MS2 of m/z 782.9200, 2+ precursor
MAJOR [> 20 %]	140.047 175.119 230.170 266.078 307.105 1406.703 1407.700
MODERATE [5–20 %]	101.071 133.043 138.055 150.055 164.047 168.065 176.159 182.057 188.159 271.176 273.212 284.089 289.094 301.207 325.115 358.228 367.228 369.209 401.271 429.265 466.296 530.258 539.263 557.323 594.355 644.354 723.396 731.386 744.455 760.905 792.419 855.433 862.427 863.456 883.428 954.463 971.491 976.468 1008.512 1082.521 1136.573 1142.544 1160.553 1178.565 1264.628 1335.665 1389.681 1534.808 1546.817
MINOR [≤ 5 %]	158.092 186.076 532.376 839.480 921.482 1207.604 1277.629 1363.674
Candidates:
  [TMT6plex]-AGAQSSMNTTVIR [99%]
Modified residues: a TMT 6/10/11-plex tag on the N-terminus; Monoisotopic mass: 1563.8242 Da; Mass error: +0.8 ppm; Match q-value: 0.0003; Protein match: DnaJ homolog subfamily C member 11 (NEMVEDRAFT_v1g193264, A7ST81); Location: 268-280; Protein's organism: Nematostella vectensis; Measured neutral mass: 1563.825 Da; Order taken from the database: none
Peaks accounted for:
175.119 → y1
921.482 → y8
1008.512 → y9
1136.573 → y10
1207.604 → y11
1264.628 → y12
301.207 → b1
358.228 → b2
429.265 → b3
557.323 → b4
644.354 → b5
731.386 → b6
862.427 → b7
976.468 → b8
1178.565 → b10
1277.629 → b11
158.092 → y1-NH3
271.176 → y2-NH3
1160.553 → b10-H2O
273.212 → a1
401.271 → a3
101.071 → immonium Q
230.170 → intact tag

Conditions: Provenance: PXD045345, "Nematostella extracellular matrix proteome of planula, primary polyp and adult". Species of origin: Nematostella vectensis. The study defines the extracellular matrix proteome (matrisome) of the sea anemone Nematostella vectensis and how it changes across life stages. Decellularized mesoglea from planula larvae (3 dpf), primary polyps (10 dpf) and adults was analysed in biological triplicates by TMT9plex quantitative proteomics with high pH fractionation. Conditions of this sample: material: decellularized mesoglea (extracellular matrix). Protease: trypsin. Instrument used: Q Exactive.